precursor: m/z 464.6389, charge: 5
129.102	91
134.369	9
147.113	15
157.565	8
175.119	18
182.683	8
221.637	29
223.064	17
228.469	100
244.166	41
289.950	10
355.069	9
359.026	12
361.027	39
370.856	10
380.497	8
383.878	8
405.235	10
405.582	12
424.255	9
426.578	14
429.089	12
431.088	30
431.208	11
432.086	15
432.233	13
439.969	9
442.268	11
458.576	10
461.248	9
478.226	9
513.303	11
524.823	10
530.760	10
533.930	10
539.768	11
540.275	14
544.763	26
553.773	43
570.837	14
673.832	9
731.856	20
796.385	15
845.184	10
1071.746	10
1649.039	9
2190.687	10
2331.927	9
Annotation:
- 147.113: y1 +K
- 244.166: y2 +P
- 442.268: y4 +PT
- 221.637: y4++
- 513.303: y5 +A
- 553.773: b9++
- 731.856: b13++
- 796.385: b14++ +E
- 129.102: y1-H2O
- 424.255: y4-H2O
- 544.763: b9-H2O++
Best candidate: EDDRISRPHPSTAESKAPTPK
ID confidence: 90%
Molecular formula: C97H159N31O35 | Calculated monoisotopic mass: 2318.1615 Da | Mass error: -1.4 ppm | Share of listed intensity explained: 37% | Cleavages seen: 7 of 20 | From protein: La-related protein 4 (LARP4, Q71RC2)

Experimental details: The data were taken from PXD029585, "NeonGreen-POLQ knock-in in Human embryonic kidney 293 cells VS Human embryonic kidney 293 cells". Species: Homo sapiens. The protein sample was treated with trypsin for digestion. Spectra from Orbitrap Exploris 480, fragmentation method HCD.